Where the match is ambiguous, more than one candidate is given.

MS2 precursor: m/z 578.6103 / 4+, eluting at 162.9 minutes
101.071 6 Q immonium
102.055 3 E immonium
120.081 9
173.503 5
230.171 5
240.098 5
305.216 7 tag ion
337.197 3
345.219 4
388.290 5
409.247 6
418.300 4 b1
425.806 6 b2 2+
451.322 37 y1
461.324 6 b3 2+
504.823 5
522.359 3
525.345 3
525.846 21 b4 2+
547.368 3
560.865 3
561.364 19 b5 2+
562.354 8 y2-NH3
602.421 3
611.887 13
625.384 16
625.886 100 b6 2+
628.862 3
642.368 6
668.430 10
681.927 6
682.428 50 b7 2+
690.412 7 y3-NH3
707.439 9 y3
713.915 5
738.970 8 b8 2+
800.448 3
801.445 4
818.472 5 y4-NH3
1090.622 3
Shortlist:
#1 [+304.2071]-LK[+304.2071]AEAELLQQQK[+304.2071]: 0.99
Modified residues: a TMTpro tag on the N-terminus, a TMTpro tag on K2 and a TMTpro tag on K12
Chemical formula: C85[13C]21H182N20[15N]6O29
Calculated mass: 2310.4093 Da
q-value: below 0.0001
Source protein: Plectin (Plec, Q9QXS1)
Order not shown by the fragments: none

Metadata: Source species: Mus musculus. Peptides were generated by digestion with trypsin. MS instrument: Orbitrap Fusion | fragmentation: HCD.